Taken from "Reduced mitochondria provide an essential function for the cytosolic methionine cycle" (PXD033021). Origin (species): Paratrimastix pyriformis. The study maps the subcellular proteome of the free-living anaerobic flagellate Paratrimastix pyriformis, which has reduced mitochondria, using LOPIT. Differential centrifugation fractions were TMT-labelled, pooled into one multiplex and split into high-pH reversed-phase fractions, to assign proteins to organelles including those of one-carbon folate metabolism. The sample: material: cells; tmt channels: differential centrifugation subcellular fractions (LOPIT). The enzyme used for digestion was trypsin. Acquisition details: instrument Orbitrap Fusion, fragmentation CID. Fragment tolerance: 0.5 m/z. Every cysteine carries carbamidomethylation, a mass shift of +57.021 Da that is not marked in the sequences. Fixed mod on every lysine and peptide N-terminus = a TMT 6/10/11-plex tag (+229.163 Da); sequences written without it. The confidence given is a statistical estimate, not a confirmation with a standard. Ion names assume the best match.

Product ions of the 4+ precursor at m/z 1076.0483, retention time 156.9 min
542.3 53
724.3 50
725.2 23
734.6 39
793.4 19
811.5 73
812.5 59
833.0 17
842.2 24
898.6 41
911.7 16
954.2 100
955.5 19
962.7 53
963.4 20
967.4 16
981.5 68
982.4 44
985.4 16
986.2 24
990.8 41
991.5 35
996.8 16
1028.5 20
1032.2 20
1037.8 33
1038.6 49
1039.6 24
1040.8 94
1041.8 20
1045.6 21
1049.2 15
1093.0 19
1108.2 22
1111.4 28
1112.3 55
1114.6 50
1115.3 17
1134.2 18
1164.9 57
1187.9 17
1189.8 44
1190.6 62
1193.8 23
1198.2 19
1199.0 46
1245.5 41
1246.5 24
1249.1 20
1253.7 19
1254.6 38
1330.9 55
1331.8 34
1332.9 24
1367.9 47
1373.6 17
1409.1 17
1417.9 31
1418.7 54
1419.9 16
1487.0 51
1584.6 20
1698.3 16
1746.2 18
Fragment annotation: 724.3 -> y5, 981.5 -> y8 +AAD, 1111.4 -> y18²⁺, 1189.8 -> y20²⁺ +GV, 1253.7 -> y21²⁺ +Q, 1417.9 -> y24²⁺ +TNL, 1746.2 -> y30²⁺, 542.3 -> b4, 811.5 -> b7 +PAT, 1330.9 -> b12, 734.6 -> b13²⁺ +H, 842.2 -> b15²⁺ +TN, 898.6 -> b16²⁺ +L, 962.7 -> b17²⁺ +Q, 1040.8 -> b19²⁺ +GV, 1114.6 -> b20²⁺ +F, 963.4 -> y8-H2O, 793.4 -> b7-H2O or y20³⁺, 991.5 -> b18²⁺ or y25³⁺, 1198.2 -> b22²⁺ or y31³⁺, 725.2 -> y5 M+1, 982.4 -> y8 M+1, 1331.8 -> b12 M+1
First choice: AGLAPATPPLLVHTNLQGVFPAPWCMDHVAADFECLR [99%]
Elemental formula: C192[13C]4H299N50[15N]O52S3 | Mass error: +1.3 ppm | Explained intensity: 43% | Bonds covered: 11 of 36 | Neutral mass: 4300.164 Da